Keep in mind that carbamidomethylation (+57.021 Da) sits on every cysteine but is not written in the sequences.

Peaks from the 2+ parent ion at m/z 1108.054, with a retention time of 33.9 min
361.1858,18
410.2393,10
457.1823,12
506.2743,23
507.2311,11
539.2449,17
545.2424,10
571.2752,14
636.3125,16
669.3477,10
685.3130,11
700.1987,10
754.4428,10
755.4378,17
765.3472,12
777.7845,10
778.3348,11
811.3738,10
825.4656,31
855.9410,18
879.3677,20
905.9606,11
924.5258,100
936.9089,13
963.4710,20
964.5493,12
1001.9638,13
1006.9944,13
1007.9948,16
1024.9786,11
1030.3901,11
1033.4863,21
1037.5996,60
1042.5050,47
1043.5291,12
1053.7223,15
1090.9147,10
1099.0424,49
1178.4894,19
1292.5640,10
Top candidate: IVRGDNVAVIGEIDEETDSAL
ID confidence: 99%
Alternatives: none
Mods: none | Elemental formula: C93H155N25O37 | Protein: U6 snRNA-associated Sm-like protein LSm8 (LSM8, O95777) | Species: Homo sapiens
Fragment annotation:
361.1858,18 <unassigned>
410.2393,10 <unassigned>
457.1823,12 <unassigned>
506.2743,23 <unassigned>
507.2311,11 <unassigned>
539.2449,17 <unassigned>
545.2424,10 <unassigned>
571.2752,14 <unassigned>
636.3125,16 <unassigned>
669.3477,10 <unassigned>
685.3130,11 <unassigned>
700.1987,10 <unassigned>
754.4428,10 <b7>
755.4378,17 <unassigned>
765.3472,12 <unassigned>
777.7845,10 <unassigned>
778.3348,11 <unassigned>
811.3738,10 <unassigned>
825.4656,31 <b8>
855.9410,18 <unassigned>
879.3677,20 <y8>
905.9606,11 <b17(2+)>
924.5258,100 <b9>
936.9089,13 <unassigned>
963.4710,20 <b18(2+)>
964.5493,12 <unassigned>
1001.9638,13 <y19(2+)>
1006.9944,13 <b19(2+)>
1007.9948,16 <unassigned>
1024.9786,11 <unassigned>
1030.3901,11 <unassigned>
1033.4863,21 <b20-H2O(2+)>
1037.5996,60 <b10>
1042.5050,47 <b20(2+)>
1043.5291,12 <unassigned>
1053.7223,15 <unassigned>
1090.9147,10 <unassigned>
1099.0424,49 <prec-H2O(2+)>
1178.4894,19 <y11>
1292.5640,10 <unassigned>

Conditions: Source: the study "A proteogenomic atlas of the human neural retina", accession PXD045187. The biological source of the sample is Homo sapiens. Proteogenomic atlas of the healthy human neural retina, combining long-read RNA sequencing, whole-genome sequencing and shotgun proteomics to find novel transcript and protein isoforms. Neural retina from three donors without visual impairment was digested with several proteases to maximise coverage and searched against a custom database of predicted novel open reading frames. Conditions of this sample: material: neural retina; clinical group: healthy (no visual impairment). The proteins underwent chymotrypsin digestion. MS used: timsTOF Pro 2.